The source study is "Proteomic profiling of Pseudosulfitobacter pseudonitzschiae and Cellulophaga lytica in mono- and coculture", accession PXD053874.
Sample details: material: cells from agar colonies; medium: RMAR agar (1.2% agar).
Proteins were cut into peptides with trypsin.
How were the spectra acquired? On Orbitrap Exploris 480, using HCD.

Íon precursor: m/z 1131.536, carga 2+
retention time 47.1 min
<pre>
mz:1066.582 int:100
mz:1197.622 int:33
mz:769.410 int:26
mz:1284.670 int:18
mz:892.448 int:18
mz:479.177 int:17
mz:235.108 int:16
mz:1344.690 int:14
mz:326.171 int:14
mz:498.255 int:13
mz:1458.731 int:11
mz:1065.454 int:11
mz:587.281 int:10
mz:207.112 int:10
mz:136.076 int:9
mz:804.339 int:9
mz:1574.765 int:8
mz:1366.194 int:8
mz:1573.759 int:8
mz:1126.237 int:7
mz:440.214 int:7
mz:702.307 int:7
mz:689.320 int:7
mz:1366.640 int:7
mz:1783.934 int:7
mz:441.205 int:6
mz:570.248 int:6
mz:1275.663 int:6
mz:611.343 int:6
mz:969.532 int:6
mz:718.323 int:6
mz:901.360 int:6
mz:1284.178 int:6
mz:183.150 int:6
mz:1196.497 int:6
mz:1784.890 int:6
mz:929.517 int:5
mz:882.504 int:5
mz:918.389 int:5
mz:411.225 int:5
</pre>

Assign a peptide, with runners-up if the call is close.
{"YAEDPLDNFMPSIGTLSTYK": "confident, 99%"}

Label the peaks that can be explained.
411.225 y3, 498.255 y4, 611.343 y5, 769.410 y7, 882.504 y8, 969.532 y9, 1066.582 y10, 1197.622 y11, 1344.690 y12, 1458.731 y13, 1573.759 y14, 892.448 y16 2+, 235.108 b2, 479.177 b4, 689.320 b6, 804.339 b7, 918.389 b8, 1065.454 b9, 1196.497 b10, 901.360 b8-NH3, 207.112 a2, 326.171 int. DPL, 440.214 int. PLDN, 587.281 int. PLDNF, 718.323 int. PLDNFM, 136.076 immonium Y, 1574.765 y14 M+1

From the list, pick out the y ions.
y3, y4, y5, y7, y8, y9, y10, y11, y12, y13, y14 and y16.

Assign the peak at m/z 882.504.
The peak at m/z 882.504 is y8: the last 8 residues (IGTLSTYK), charge 1+.